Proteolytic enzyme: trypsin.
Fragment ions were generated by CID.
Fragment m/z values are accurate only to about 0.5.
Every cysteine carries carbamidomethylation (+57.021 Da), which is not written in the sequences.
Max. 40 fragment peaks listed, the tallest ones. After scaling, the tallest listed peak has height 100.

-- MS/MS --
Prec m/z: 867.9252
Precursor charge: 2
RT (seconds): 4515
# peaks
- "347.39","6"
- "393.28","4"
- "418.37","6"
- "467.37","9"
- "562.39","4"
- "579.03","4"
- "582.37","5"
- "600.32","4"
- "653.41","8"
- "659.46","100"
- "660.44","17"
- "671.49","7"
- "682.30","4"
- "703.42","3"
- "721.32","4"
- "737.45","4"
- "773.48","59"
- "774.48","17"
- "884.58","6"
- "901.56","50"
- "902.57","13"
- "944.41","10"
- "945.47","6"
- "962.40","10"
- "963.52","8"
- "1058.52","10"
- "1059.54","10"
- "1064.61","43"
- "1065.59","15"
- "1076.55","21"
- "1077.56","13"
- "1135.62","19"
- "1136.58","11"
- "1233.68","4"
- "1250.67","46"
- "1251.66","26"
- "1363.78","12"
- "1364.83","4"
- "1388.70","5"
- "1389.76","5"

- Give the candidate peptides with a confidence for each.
  1. GSVGAIDAYQNPGSATAR 99%

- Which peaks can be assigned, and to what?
  347.39	y3
418.37	y4
467.37	b6-H2O
562.39	y6
582.37	b7-H2O
600.32	b7
653.41	b8-H2O
659.46	y7
660.44	y7 M+1
671.49	b8
682.30	y13^2
737.45	y15-H2O^2
773.48	y8
774.48	y8 M+1
884.58	y9-NH3
901.56	y9
902.57	y9 M+1
944.41	b10-H2O
962.40	b10
963.52	b10 M+1
1058.52	b11-H2O
1064.61	y10
1065.59	y10 M+1
1076.55	b11
1077.56	b11 M+1
1135.62	y11
1136.58	y11 M+1
1233.68	y12-NH3
1250.67	y12
1251.66	y12 M+1
1363.78	y13
1364.83	y13 M+1
1388.70	b15
1389.76	b15 M+1

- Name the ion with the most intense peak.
  At m/z 659.46: y7, corresponding to the last 7 residues (PGSATAR), charge 1+.